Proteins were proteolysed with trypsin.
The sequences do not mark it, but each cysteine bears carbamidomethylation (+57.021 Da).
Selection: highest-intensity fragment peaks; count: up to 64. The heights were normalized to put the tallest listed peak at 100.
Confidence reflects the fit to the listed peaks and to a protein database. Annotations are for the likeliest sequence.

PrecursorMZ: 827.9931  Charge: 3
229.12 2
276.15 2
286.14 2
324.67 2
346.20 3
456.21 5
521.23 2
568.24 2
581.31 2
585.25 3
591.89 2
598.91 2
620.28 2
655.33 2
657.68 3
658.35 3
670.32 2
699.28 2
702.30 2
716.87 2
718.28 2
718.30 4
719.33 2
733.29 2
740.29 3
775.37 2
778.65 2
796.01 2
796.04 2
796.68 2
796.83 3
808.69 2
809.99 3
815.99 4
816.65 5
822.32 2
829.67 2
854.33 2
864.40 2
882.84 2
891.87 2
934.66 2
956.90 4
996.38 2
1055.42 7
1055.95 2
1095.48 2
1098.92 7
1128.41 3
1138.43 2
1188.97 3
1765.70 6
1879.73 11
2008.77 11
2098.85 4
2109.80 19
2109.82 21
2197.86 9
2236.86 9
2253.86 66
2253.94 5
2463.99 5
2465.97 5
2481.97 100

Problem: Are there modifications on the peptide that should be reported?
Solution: Yes, this peptide carries phosphorylation on T11.

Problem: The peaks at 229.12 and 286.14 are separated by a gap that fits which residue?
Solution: Taking the difference yields 57.02, in agreement with glycine (G), residue mass 57.02.

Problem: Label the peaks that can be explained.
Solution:
y2	276.15
y5++	324.67
y7	864.40
y10++	620.28
y13++	796.83
y14++	854.33
y15++	882.84
y16	1879.73
y17	2008.77
y18	2109.80
y18++	1055.42
y19++	1098.92
y20	2253.86
b2	229.12
b3	286.14
b7	718.30
y12-H3PO4++	719.33
y17-NH3++	996.38
y19-H3PO4	2098.85
y20-NH3	2236.86
b5-H2O	456.21
b6-H2O	585.25
p-NH3+++	822.32
p	2481.97

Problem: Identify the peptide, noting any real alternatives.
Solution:
  DLGSTEDGDGT[Phospho]DDFLTDKEDEK (very likely)
  DLGSTEDGDGTDDFLT[Phospho]DKEDEK (long shot)
The site of the modification is ambiguous.